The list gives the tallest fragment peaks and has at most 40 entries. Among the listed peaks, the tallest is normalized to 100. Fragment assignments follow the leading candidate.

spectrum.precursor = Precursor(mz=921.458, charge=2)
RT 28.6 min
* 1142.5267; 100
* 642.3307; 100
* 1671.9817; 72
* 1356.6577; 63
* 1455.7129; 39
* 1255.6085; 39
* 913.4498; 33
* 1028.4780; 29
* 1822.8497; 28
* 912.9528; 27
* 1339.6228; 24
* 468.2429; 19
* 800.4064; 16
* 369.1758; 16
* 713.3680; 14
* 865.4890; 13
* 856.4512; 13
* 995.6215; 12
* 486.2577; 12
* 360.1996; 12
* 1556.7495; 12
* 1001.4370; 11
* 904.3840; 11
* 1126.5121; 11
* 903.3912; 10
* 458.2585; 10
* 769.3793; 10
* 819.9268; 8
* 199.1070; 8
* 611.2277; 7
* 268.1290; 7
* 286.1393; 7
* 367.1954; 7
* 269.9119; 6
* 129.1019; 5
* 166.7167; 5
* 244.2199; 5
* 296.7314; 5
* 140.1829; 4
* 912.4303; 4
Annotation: 360.1996 -> y3 | 642.3307 -> y6 | 713.3680 -> y7 | 800.4064 -> y8 | 1028.4780 -> y10 | 1142.5267 -> y11 | 1255.6085 -> y12 | 1356.6577 -> y13 | 1455.7129 -> y14 | 1556.7495 -> y15 | 199.1070 -> b2 | 286.1393 -> b3 | 486.2577 -> b5 | 819.9268 -> b16(2+) | 1339.6228 -> y13-NH3 | 268.1290 -> b3-H2O | 369.1758 -> b4-H2O | 468.2429 -> b5-H2O | 458.2585 -> a5 | 912.9528 -> precursor-NH3(2+) | 913.4498 -> precursor-NH3(2+) isotope
Leading candidate: TPSTVTLNNNSAPANRAN
Posterior probability: 99%
Runners-up: none
Modified residues: none; Molecular formula: C74H124N26O29; Explained intensity: 71%; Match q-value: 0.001; From protein: Kinase D-interacting substrate of 220 kDa (KIDINS220, Q9ULH0); Position in protein: 1679-1696; Precursor neutral mass: 1840.901 Da; Residues the ladder does not order: T1-P2, P13-N15, A17-N18

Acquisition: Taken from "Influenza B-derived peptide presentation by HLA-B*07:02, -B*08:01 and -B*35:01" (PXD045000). The sample originates from Homo sapiens. Cryomilled cell lysis, HLA-I immunoaffinity purification with W6/32, acid elution, RP-HPLC fractionation pooled into 9 pools, iRT peptides spiked; DDA LC-MS/MS on Q Exactive Plus. Conditions of this sample: strain: C1R.B*07:02; material: B-lymphoblastoid cells; genotype: transfected with HLA-B*07:02; treatment: uninfected; extract: HLA class I peptides immunopurified with W6/32 antibody; fraction: pool 7. Digestion: none; peptides measured without protease treatment.